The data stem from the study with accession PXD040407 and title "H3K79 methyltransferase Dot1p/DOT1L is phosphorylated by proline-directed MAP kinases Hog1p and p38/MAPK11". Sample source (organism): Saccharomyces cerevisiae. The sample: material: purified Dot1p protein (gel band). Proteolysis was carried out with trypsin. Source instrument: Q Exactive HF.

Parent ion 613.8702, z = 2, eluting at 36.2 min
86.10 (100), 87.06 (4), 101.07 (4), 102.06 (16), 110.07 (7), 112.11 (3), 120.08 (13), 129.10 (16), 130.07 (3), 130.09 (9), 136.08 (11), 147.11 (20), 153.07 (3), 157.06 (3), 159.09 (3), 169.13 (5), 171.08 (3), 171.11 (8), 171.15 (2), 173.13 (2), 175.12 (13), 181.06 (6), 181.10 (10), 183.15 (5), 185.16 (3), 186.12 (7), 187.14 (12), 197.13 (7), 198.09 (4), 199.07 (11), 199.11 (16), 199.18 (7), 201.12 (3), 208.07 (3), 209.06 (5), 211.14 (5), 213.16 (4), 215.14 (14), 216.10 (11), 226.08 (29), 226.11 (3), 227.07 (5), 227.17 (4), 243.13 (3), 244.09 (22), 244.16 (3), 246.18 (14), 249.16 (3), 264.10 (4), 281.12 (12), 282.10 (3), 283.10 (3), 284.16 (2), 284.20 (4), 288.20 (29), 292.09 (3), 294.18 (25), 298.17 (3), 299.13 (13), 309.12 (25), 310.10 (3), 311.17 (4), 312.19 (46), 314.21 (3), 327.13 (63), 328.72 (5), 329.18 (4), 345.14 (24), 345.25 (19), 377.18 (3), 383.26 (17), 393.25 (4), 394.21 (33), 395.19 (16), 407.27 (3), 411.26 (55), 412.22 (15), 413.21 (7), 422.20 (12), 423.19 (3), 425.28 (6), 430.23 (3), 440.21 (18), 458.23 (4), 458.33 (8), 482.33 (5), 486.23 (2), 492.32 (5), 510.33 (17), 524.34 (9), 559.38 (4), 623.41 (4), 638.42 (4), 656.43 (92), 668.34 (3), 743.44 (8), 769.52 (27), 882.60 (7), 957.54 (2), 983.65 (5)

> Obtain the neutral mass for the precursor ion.
1225.726 Da, obtained as 2 × (m/z − 1.00728).

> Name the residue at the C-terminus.
K = lysine.

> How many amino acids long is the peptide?
Residue count: 11.

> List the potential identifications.
1. ENTLIPTIVVK (high)

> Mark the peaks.
86.10 → imm(L/I)
87.06 → imm(N)
102.06 → a1+
129.10 → y1-H2O+
130.09 → y1-NH3+
147.11 → y1+
171.11 → int(PT-CO)
181.10 → int(PT-H2O)
183.15 → int(IP-CO)
185.16 → int(IV-CO)
187.14 → int(TL-CO)
197.13 → int(TL-H2O)
199.11 → int(PT)
199.18 → int(LI-CO)
211.14 → int(IP)
213.16 → int(IV)
215.14 → int(TL)
216.10 → a2+
226.08 → b2-H2O+
227.07 → b2-NH3+
227.17 → int(LI)
244.09 → b2+
246.18 → y2+
294.18 → int(IPT-H2O)
311.17 → int(NTL-H2O)
312.19 → int(IPT)
314.21 → int(TIV)
327.13 → b3-H2O+
328.72 → y6++
329.18 → int(NTL)
345.14 → b3+
345.25 → y3+
411.26 → int(PTIV)
425.28 → int(TLIP)
440.21 → b4-H2O+
458.33 → y4+
510.33 → int(PTIVV)
559.38 → y5+
638.42 → y6-H2O+
656.43 → y6+
769.52 → y7+
882.60 → y8+
983.65 → y9+

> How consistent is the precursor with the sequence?
A theoretical m/z of 613.8714 puts the error at -1.9 ppm.

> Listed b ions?
b2 and b3.